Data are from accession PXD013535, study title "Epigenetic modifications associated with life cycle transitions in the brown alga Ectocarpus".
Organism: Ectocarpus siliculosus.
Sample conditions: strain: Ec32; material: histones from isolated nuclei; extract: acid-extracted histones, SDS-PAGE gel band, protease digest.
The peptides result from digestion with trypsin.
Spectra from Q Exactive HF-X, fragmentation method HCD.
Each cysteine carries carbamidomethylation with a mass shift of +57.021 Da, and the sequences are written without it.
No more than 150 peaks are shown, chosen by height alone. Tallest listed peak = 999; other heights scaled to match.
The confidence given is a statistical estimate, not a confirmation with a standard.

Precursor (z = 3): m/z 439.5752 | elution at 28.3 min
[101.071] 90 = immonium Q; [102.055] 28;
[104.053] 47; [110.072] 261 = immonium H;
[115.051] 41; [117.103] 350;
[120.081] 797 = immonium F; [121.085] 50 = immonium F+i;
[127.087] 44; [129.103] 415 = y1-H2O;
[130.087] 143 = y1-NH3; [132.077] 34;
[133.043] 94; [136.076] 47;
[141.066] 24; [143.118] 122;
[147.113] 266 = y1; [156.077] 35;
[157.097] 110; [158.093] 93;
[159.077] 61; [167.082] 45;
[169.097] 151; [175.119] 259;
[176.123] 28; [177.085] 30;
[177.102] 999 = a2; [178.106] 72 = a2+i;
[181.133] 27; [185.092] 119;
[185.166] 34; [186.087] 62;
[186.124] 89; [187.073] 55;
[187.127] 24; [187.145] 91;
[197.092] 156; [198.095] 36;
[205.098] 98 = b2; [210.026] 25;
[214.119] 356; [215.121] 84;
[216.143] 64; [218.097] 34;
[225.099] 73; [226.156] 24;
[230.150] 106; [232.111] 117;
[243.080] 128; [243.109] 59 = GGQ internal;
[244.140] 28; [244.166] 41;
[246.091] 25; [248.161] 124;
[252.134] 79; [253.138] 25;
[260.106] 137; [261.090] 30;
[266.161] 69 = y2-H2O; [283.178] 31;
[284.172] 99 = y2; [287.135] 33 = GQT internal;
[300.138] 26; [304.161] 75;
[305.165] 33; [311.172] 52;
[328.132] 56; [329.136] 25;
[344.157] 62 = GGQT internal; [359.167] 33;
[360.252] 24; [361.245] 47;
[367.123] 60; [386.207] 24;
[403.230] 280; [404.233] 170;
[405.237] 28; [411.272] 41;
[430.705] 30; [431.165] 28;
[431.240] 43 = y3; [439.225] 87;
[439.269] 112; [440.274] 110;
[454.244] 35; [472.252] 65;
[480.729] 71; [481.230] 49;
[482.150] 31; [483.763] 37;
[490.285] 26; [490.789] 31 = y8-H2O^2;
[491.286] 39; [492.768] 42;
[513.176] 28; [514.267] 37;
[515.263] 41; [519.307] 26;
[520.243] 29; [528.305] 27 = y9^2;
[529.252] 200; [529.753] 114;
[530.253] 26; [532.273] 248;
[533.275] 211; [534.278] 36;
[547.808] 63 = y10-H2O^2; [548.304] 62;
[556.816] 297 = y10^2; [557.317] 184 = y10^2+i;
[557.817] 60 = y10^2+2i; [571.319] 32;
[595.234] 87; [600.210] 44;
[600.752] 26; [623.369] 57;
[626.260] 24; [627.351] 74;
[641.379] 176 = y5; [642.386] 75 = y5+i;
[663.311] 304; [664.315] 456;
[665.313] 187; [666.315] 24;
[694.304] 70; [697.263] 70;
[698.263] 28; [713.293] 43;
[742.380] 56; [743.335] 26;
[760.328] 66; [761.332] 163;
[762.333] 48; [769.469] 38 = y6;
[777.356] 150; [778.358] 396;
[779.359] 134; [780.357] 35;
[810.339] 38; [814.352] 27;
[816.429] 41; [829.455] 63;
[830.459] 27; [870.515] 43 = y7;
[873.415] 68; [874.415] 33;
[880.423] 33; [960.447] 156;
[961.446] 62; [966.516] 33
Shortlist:
#1 GFGGQTKPIFHK, 99%
Mass error: +0.0 ppm
Cleavages seen: 8 of 11
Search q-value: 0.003
Protein: 60S ribosomal protein L44 (Esi_0309_0038, D7FWP4)
Residues the ladder does not order: G1-F2, G4-Q5, P8-I9
Probable co-eluting peptide: VNMEVER [z=2] - 175.119 = y1 | 214.119 = b2 | 304.161 = y2 | 403.230 = y3 | 532.273 = y4 | 663.311 = y5 | 777.356 = y6